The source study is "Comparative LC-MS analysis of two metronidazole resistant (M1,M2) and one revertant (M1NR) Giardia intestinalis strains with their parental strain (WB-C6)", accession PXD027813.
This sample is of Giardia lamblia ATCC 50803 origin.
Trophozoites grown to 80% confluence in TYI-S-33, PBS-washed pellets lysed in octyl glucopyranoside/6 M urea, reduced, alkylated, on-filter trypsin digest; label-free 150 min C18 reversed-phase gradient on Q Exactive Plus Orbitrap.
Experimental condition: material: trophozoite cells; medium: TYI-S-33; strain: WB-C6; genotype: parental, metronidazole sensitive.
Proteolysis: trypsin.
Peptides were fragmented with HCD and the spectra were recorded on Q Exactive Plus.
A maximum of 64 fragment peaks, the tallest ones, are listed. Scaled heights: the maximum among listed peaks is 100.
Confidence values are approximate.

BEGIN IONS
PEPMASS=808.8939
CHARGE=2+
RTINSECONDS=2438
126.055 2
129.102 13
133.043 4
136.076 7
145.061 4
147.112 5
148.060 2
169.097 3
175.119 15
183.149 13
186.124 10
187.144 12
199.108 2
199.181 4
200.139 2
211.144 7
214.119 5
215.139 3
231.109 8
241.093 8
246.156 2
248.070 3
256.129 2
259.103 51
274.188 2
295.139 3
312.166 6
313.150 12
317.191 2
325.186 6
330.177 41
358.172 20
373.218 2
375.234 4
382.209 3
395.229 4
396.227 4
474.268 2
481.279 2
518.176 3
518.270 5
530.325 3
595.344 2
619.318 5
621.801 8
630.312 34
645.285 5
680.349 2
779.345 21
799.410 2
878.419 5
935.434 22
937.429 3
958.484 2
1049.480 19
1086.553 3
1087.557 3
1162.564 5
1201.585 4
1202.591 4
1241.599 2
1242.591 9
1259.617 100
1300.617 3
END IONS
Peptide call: GSNVPLNGVC[Carbamidomethyl]TSNAAR (confidence 0.99)
Modified residues: carbamidomethylation on C10 | Molecular formula: C64H109N23O24S | Cleavages seen: 13 of 15 | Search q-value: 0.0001 | Neutral mass: 1615.773 Da | Order taken from the database: G1-S2, S12-N13
Labelled peaks: immonium C(cam) (133.043), b2+ (145.061), y1+ (175.119), PL-CO internal (183.149), NV-CO internal (186.124), PL internal (211.144), NV internal (214.119), a3+ (231.109), b3-H2O+ (241.093), y2+ (246.156), b3+ (259.103), y3+ (317.191), PLN internal (325.186), a4+ (330.177), b4+ (358.172), PLNG internal (382.209), PLNGV internal (481.279), y5+ (518.270), y6+ (619.318), y12-NH3++ (621.801), y12++ (630.312), y7+ (779.345), y8+ (878.419), y9+ (935.434), y10+ (1049.480), y11+ (1162.564), y12-H2O+ (1241.599), y12-NH3+ (1242.591), y12+ (1259.617)